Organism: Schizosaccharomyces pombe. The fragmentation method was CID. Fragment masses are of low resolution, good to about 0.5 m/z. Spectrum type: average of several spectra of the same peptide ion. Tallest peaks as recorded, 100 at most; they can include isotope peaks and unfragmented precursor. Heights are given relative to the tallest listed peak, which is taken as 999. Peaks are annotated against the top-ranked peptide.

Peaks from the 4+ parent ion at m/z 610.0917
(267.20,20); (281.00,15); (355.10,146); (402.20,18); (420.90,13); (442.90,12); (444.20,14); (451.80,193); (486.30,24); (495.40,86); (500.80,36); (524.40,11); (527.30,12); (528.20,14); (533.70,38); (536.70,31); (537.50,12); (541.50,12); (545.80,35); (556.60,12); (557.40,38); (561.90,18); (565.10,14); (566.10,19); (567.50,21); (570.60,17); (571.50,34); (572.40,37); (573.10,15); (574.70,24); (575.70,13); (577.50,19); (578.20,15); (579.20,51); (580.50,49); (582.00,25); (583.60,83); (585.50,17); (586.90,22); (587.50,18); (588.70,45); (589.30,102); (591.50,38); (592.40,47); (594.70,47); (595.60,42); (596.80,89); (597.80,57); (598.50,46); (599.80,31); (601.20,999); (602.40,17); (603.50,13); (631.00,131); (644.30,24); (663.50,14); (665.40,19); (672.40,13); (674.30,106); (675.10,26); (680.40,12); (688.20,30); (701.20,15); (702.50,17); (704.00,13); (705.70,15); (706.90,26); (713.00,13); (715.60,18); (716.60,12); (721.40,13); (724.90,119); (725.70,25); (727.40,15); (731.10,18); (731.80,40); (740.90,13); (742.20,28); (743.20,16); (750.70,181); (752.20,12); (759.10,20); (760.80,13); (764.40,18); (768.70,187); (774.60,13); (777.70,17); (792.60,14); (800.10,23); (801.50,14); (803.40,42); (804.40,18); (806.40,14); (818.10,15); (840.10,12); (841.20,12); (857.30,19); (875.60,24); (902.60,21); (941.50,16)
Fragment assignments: y5 557.40; y12++ 631.00; y13++ 674.30; y14++ 724.90; y15++ 768.70; b7 803.40; b8 902.60; b8++ 451.80; b9++ 495.40; b11++ 589.30; b7 isotope 804.40
Likeliest peptide: RPVSTFDVSTSPLSHVGLLPSIK [99%]
Elemental formula: C110H181N29O33
Bonds covered: 6 of 22
Protein match: Ribosome biogenesis protein nsa1 (nsa1, O94698)
Protein's organism: Schizosaccharomyces pombe
Order not shown by the fragments: R1-D7, P12-L18, L19-K23